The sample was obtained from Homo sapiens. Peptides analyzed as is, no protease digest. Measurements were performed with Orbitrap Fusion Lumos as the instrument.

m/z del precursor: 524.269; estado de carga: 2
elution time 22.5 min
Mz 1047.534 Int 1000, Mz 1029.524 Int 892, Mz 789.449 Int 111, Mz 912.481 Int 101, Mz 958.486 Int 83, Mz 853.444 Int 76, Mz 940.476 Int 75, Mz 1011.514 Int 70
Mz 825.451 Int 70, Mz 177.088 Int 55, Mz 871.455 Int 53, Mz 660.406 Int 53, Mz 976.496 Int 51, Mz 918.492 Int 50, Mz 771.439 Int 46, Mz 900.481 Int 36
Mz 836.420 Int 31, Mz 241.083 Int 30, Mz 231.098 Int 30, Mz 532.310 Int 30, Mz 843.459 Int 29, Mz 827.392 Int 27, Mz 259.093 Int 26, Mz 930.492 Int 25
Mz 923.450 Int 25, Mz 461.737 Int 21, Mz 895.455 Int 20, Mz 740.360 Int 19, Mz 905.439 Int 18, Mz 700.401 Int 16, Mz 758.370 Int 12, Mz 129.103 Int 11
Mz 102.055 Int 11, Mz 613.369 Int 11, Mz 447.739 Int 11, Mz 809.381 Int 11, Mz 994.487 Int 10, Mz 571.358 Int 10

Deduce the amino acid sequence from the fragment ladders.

For the precursor at m/z 524.269 in charge state 2+, the neutral mass is 1046.523 Da.

In the y series, reading runs from the C-terminus and begins at water plus a proton (19.018):
y2 177.088: +158.070 = perhaps A + S, or G + T (order unknown)
y 532.310: +355.222 = residues left unassigned
y 660.406: +128.096 = K
y 789.449: +129.043 = E
y 918.492: +129.043 = E
What remains between the final y ion and the whole peptide (MH+)? 129.04 = E

b ions read from the N-terminal end; the starting point is a proton (1.007):
b2 259.093: +258.086 = a gap consistent with E + E
b 758.370: +499.277 = residues left unassigned
b 871.455: +113.085 = L/I
b 958.486: +87.031 = S
Difference between MH+ less water and the last b ion: 71.03 = A

Given the precursor mass, the b ion at 758.370 and the y ion at 532.310 break bonds that are 242.14 apart: perhaps E + L/I, or K + N (order unknown)

Result: EEEK{242.14}LSA, incomplete where a mass is shown. I and L are not distinguished.

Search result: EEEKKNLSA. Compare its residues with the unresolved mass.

- KN: calculated 242.138, observed 242.14
Whole peptide: calculated 1046.524 Da, measured 1046.523.

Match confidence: confident
What each peak is:
a1 102.055
y2 177.088
a2 231.098
b2-H2O 241.083
b2 259.093
y5 532.310
y6 660.406
b6-H2O 740.360
b6 758.370
y7-H2O 771.439
y7 789.449
a7 843.459
b7-H2O 853.444
b7 871.455
y8-H2O 900.481
y8 918.492
a8 930.492
b8-H2O 940.476
b8 958.486
parent 1047.534